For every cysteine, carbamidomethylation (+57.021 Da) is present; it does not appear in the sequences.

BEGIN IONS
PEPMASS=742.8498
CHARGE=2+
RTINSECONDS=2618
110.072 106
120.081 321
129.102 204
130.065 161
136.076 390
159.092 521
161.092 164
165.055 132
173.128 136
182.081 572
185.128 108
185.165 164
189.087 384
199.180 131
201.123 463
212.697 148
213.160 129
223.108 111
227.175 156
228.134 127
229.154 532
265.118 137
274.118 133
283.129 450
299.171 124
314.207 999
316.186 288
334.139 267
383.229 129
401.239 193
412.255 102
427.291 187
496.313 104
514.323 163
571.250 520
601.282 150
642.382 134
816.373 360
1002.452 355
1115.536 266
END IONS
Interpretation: KDDELSQWLSTY (99%)
Mods: none | Chemical formula: C66H97N15O24 | Calculated mass: 1483.6831 Da | Intensity explained: 31% | Cleavages seen: 6 of 11 | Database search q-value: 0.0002 | Observed mass: 1483.685 Da | Order not fixed by the main ion series: K1-L5, S6-Q7
Peak assignments:
182.081: y1+
283.129: y2+
601.282: b5+
816.373: b7+
1002.452: b8+
1115.536: b9+
265.118: y2-H2O+
136.076: immonium Y
159.092: immonium W

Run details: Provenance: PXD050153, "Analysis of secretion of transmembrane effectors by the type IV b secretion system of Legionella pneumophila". The sample material stems from Legionella pneumophila. Digestion: trypsin. Tandem mass spectra were obtained on Q Exactive by means of HCD fragmentation.